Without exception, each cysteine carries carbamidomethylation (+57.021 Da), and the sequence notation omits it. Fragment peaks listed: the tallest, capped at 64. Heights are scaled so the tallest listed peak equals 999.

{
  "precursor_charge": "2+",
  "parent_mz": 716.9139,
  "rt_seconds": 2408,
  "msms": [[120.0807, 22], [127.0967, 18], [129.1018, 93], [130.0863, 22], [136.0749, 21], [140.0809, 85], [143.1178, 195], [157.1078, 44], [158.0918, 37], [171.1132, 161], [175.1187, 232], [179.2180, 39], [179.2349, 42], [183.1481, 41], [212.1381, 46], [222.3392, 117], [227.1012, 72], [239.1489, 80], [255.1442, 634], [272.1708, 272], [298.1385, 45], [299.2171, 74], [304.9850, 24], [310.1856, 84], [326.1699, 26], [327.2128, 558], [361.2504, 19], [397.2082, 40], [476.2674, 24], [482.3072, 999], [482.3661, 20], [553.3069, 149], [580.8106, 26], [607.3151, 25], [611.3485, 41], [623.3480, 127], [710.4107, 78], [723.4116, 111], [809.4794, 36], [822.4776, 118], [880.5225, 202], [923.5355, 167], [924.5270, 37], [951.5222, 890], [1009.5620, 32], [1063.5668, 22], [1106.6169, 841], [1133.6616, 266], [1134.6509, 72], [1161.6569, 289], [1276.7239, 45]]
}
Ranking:
1. AVRPEAVVEPIPR (confident, 99%)
Modifications: none
Calculated mass: 1431.8198 Da
Precursor error: -4.6 ppm
Intensity explained: 86%
Cleavages seen: 10 of 12
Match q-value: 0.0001
From protein: PAS domain containing repressor 1 (Pasd1, J9JI72)
Residues: 480-492
Protein's organism: Mus musculus
Precursor neutral mass: 1431.813 Da
Order not shown by the fragments: A1-V2, P10-I11
Peak annotations: 175.1187 y1 +R | 272.1708 y2 +P | 482.3072 y4 +PI | 611.3485 y5 +E | 710.4107 y6 +V | 809.4794 y7 +V | 880.5225 y8 +A | 1009.5620 y9 +E | 1106.6169 y10 +P | 171.1132 b2 +AV | 327.2128 b3 +R | 553.3069 b5 +PE | 723.4116 b7 +AV | 822.4776 b8 +V | 951.5222 b9 +E | 476.2674 b9^2 | 1161.6569 b11 +PI | 157.1078 y1-H2O | 158.0918 y1-NH3 | 255.1442 y2-NH3 | 623.3480 y11-NH3^2 | 310.1856 b3-NH3 | 607.3151 b6-NH3 | 143.1178 a2 | 299.2171 a3 | 1133.6616 a11 | 227.1012 int(PE) | 298.1385 int(PEA) | 326.1699 int(VEP) | 397.2082 int(PEAV)

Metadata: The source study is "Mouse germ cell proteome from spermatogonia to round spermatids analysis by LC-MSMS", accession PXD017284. organism=Mus musculus. Sample conditions: material: male germ cells; fraction: fraction 3. Cleaved with trypsin. MS/MS on Q Exactive HF, fragmentation by HCD.